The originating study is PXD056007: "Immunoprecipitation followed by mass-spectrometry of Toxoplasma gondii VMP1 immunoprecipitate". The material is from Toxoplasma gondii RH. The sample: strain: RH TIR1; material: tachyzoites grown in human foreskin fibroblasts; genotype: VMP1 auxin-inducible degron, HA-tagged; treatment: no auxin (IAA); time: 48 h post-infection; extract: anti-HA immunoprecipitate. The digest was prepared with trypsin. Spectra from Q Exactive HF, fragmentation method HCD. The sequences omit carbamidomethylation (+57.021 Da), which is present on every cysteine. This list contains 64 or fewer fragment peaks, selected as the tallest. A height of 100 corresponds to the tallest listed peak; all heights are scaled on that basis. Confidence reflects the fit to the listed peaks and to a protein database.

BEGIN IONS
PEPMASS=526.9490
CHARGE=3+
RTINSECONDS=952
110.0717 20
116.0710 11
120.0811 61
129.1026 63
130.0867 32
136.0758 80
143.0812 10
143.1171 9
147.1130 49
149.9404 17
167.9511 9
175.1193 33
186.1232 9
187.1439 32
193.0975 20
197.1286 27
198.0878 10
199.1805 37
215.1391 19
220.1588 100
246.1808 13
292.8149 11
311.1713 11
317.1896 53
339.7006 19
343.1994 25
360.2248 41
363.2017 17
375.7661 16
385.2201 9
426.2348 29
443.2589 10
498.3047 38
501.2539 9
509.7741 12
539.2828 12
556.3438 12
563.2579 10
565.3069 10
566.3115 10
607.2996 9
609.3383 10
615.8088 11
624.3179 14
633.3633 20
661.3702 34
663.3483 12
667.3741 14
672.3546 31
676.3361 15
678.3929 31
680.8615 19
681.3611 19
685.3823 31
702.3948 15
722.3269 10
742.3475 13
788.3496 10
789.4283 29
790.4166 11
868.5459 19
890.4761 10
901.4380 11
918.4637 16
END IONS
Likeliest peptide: no reliable match